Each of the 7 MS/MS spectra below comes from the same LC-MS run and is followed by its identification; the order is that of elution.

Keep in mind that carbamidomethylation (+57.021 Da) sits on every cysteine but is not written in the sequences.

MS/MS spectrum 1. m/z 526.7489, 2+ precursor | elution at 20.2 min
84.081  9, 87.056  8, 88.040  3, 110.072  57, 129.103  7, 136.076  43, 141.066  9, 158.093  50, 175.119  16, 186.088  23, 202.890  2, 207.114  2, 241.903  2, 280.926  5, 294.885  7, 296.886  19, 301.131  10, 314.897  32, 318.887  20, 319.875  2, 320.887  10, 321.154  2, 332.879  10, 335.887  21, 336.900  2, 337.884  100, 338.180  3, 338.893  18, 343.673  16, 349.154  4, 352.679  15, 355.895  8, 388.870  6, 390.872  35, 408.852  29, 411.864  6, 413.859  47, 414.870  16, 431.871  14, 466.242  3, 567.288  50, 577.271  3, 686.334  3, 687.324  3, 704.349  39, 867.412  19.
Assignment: NAYHTQYR (near certain, 99%)
Observed mass: 1051.483 Da
Stretches of unproven order: N1-A2
Fragment matches: y1 175.119, y2 338.180, y3 466.242, y4 567.288, y5 704.349, y5^2 352.679, y6 867.412, b2 186.088, b3 349.154, y5-H2O 686.334, y5-NH3 687.324, y5-H2O^2 343.673, a1 87.056, a2 158.093, a3 321.154, internal YH 301.131, imm H 110.072, imm Y 136.076

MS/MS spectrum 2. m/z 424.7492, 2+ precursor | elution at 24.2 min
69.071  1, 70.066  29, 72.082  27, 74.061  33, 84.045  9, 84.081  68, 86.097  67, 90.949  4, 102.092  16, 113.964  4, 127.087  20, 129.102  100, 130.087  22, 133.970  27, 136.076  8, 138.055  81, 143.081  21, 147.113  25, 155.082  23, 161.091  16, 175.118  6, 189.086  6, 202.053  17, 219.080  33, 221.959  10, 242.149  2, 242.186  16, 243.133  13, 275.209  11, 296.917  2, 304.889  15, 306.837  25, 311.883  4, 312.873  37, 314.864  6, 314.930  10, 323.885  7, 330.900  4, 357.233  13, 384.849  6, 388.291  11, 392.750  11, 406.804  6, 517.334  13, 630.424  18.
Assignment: AM(ox)IELKK (near certain, 99%)
Observed mass: 847.484 Da
Stretches of unproven order: A1-M2
Fragment matches: y1 147.113, y2 275.209, y3 388.291, y4 517.334, y5 630.424, b2 219.080, y1-H2O 129.102, y1-NH3 130.087, b2-CH4SO 155.082, precursor-CH4SO^2 392.750, imm E-H2O 84.045, imm K-NH3 84.081, imm L/I 86.097

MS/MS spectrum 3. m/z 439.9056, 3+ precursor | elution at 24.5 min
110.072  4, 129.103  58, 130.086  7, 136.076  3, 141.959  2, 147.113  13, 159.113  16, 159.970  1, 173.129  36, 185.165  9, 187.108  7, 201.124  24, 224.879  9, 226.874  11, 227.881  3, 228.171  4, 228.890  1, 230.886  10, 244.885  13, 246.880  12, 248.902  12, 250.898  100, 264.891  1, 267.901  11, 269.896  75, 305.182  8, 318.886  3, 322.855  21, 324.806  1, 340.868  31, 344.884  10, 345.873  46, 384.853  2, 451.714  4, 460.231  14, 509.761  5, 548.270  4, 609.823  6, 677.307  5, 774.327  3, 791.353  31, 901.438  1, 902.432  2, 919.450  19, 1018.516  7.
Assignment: VSLVKNENEGTK (near certain, 99%)
Observed mass: 1316.695 Da
Stretches of unproven order: N8-E9, G10-T11
Fragment matches: y1 147.113, y3 305.182, y5 548.270, y6 677.307, y7 791.353, y8 919.450, y8^2 460.231, y9 1018.516, y9^2 509.761, y11^2 609.823, b2 187.108, y1-H2O 129.103, y1-NH3 130.086, y7-NH3 774.327, y8-H2O 901.438, y8-NH3 902.432, y8-NH3^2 451.714, a2 159.113

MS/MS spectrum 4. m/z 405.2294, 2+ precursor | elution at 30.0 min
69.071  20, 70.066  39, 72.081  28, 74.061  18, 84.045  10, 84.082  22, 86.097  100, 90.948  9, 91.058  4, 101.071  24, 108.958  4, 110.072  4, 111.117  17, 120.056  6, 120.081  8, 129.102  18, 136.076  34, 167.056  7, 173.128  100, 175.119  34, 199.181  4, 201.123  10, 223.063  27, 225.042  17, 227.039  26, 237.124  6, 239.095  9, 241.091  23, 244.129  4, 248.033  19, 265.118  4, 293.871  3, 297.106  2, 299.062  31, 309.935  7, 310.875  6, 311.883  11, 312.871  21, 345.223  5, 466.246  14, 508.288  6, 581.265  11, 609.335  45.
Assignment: TVTYAVR (very likely, 90%)
Observed mass: 808.444 Da
Stretches of unproven order: T1-V2, A5-V6
Fragment matches: y1 175.119, y3 345.223, y4 508.288, y5 609.335, b2 201.123, a1 74.061, a2 173.128, imm V 72.081, imm Y 136.076

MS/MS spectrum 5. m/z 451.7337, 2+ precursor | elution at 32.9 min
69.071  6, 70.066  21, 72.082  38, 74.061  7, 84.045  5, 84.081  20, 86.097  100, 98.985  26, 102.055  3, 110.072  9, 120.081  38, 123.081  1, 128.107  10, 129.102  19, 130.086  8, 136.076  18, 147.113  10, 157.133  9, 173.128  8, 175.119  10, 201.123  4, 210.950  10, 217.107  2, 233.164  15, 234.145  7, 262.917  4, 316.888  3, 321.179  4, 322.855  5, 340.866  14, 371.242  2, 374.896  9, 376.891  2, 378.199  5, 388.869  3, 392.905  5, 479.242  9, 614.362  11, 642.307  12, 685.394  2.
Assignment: IFYTGSSK (near certain, 99%)
Observed mass: 901.453 Da
Stretches of unproven order: I1-F2
Fragment matches: y1 147.113, y2 234.145, y3 321.179, y4 378.199, y5 479.242, y6 642.307, y1-H2O 129.102, y1-NH3 130.086, a2 233.164, imm T 74.061, imm K-NH3 84.081, imm L/I 86.097, imm F 120.081, imm Y 136.076

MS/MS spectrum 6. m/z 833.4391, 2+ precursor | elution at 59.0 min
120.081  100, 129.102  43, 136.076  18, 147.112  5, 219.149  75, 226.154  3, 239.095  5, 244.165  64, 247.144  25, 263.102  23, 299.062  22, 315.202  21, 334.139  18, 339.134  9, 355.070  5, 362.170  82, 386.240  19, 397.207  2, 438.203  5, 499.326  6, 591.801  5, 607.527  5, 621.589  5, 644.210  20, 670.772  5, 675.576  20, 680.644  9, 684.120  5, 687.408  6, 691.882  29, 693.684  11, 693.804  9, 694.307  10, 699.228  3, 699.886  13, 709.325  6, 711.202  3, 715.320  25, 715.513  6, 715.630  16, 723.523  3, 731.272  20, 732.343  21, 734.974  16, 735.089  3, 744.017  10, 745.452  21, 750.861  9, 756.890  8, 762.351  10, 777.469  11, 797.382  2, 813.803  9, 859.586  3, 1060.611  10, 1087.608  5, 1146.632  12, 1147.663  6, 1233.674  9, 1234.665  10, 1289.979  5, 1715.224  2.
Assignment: VFDASSSTSATLLAAPK (near certain, 99%)
Observed mass: 1664.864 Da
Stretches of unproven order: V1-F2, T8-L12
Fragment matches: y1 147.112, y2 244.165, y3 315.202, y4 386.240, y5 499.326, y12 1146.632, y13 1233.674, b2 247.144, b3 362.170, b7 694.307, y1-H2O 129.102, y2-H2O 226.154, a2 219.149, internal FD 263.102, internal FDA 334.139, imm F 120.081

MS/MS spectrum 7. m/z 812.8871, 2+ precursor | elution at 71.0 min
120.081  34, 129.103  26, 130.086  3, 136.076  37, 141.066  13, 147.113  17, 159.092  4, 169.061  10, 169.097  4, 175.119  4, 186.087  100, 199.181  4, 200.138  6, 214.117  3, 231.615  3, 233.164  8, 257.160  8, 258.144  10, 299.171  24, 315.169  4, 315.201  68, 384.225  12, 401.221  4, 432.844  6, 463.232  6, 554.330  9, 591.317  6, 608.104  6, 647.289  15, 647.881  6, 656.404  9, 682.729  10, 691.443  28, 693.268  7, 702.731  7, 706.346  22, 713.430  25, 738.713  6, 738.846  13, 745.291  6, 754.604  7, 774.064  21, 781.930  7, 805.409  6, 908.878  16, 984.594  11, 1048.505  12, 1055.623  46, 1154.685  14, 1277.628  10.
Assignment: ANLFMDQVDFEPAK (near certain, 99%)
Observed mass: 1623.760 Da
Stretches of unproven order: A1-N2, F4-M5, D6-Q7, F10-E11, P12-A13
Fragment matches: y1 147.113, y3 315.201, y5 591.317, y6 706.346, y7 805.409, y9 1048.505, b2 186.087, b3 299.171, y1-H2O 129.103, y1-NH3 130.086, y2-H2O 200.138, b2-NH3 169.061, internal PA 169.097, imm F 120.081

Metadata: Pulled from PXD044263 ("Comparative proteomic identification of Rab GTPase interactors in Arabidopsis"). Material from Arabidopsis thaliana was analysed. Recorded for this sample: strain: Col-0; material: roots; treatment: naphthyl acetic acid; dose: 5 µM; time: 3 days after treatment (17 days growth); medium: 0.3x Murashige and Skoog, 1% sucrose, liquid; extract: anti-GFP co-immunoprecipitation of crosslinked microsomes. The proteins underwent trypsin digestion. What were the spectra measured on? Q Exactive.